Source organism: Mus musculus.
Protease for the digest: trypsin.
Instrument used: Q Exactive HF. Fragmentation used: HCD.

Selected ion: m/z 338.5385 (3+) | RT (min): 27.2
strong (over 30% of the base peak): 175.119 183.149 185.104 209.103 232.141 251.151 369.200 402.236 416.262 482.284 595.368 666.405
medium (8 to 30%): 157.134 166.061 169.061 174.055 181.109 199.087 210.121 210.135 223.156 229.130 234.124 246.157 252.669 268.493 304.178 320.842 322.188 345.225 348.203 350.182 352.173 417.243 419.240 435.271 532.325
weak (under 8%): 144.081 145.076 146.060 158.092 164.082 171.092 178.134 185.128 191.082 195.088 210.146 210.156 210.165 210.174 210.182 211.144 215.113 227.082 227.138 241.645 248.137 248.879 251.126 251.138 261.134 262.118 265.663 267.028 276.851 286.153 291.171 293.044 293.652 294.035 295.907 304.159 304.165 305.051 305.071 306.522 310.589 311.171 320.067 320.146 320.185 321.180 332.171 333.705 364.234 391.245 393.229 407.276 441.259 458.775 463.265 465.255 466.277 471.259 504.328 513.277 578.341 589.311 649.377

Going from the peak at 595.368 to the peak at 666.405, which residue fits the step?
They sit 71.037 apart, and that matches alanine (A) (residue mass 71.037).

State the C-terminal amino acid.
R (arginine).

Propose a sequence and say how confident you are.
PLHALLHGR (99%)

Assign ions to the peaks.
internal-AL-CO 157.134 | y1-NH3 158.092 | y1 175.119 | internal-HA-CO 181.109 | a2 183.149 | y3²⁺ 185.104 | internal-AL 185.128 | internal-HG 195.088 | internal-HA 209.103 | b2 211.144 | y2-NH3 215.113 | internal-LH-CO 223.156 | y2 232.141 | y4²⁺ 241.645 | internal-LH 251.151 | y7³⁺ 268.493 | internal-LHA 322.188 | y6²⁺ 333.705 | b3 348.203 | y3-NH3 352.173 | internal-LLH 364.234 | y3 369.200 | a4 391.245 | y7²⁺ 402.236 | b4 419.240 | internal-LHAL 435.271 | y8²⁺ 458.775 | y4-NH3 465.255 | y4 482.284 | a5 504.328 | b5 532.325 | y5-NH3 578.341 | y5 595.368 | y6-NH3 649.377 | y6 666.405